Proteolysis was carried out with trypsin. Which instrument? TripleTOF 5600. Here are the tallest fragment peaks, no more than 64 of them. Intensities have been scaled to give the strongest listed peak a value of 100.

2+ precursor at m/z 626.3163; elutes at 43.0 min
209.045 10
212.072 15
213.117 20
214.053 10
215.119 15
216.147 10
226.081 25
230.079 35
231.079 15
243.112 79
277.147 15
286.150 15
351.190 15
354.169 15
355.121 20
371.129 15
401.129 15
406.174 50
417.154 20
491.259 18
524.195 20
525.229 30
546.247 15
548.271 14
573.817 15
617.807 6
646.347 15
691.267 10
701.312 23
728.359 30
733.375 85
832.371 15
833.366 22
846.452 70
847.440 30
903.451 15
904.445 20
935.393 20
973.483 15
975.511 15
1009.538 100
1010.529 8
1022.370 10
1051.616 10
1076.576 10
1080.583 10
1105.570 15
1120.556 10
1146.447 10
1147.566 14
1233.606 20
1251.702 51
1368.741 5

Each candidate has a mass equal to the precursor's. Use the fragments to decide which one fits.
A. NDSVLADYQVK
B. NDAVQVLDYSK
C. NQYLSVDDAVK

C, sequence NQYLSVDDAVK. Matching the b and y ions to the spectrum gives 1 for A, 1 for B and 7 for C.

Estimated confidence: 99%
Assignments:
215.119 → a2
226.081 → b2-NH3
243.112 → b2
406.174 → b3
617.807 → precursor-NH3++
646.347 → y6
733.375 → y7
846.452 → y8
935.393 → b8
1009.538 → y9
1120.556 → y10-NH3